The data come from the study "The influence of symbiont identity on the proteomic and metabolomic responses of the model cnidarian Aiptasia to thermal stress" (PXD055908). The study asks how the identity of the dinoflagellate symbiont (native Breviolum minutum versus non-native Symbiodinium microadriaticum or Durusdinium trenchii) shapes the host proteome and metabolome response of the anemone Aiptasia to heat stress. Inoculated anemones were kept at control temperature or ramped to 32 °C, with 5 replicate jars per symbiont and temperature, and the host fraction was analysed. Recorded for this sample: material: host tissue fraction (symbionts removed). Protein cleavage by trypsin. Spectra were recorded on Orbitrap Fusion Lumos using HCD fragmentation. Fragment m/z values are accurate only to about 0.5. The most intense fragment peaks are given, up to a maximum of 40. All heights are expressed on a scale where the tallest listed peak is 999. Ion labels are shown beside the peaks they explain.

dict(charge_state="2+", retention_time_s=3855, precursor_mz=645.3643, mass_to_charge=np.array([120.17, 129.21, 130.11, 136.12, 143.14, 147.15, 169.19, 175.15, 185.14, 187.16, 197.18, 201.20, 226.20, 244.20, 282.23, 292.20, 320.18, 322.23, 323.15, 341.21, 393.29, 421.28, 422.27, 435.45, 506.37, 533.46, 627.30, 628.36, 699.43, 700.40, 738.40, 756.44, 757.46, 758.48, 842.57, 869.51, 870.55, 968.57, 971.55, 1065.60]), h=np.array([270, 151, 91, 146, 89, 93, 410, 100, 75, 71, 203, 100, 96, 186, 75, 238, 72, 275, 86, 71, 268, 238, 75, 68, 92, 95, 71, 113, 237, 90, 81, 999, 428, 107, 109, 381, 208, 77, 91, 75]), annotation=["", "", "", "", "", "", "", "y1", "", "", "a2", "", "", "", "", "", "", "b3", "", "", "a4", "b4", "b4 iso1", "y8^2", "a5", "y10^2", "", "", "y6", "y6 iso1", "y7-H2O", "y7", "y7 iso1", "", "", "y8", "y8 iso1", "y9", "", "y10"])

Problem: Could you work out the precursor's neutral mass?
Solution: Neutral mass: 1288.714 Da; formula: (m/z − 1.00728) × 2.

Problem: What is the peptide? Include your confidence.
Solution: (-17.03)-QLPVIGPNEALR 99%

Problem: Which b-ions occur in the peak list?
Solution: b3 and b4.